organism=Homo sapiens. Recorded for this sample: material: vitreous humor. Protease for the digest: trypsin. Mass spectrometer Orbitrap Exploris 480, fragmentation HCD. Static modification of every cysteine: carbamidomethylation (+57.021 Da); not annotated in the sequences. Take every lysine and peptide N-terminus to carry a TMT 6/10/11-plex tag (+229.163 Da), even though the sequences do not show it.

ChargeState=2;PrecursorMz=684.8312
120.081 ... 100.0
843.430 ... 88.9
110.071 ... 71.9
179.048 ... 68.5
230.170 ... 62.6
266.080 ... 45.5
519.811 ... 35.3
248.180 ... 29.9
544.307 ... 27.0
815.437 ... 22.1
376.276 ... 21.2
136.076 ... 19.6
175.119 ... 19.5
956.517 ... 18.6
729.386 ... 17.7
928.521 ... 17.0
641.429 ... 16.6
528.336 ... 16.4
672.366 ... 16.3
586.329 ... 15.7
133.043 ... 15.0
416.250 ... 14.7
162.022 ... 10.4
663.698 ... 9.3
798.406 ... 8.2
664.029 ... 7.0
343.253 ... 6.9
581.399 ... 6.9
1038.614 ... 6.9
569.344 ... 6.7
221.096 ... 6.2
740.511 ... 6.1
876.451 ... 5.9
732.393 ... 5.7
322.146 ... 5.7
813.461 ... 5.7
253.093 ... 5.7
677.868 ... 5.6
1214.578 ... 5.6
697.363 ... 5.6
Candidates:
1. WQQGNIFSC - 99%
Modifications: only the fixed ones
Chemical formula: C58[13C]4H90N15[15N]O17S
Monoisotopic mass: 1367.6495 Da
Mass error: -1.2 ppm
Share of listed intensity explained: 58%
Cleavages seen: 8 of 8
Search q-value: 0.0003
Species: Homo sapiens
Neutral mass: 1367.648 Da
Order not fixed by the main ion series: none
Fragment annotation: [(120.081, "Imm-F"), (843.430, "b5"), (179.048, "y1"), (230.170, "intact tag"), (266.080, "y2"), (544.307, "b2"), (815.437, "a5"), (956.517, "b6"), (729.386, "b4"), (928.521, "a6"), (672.366, "b3"), (133.043, "Imm-C(cam)"), (416.250, "b1")]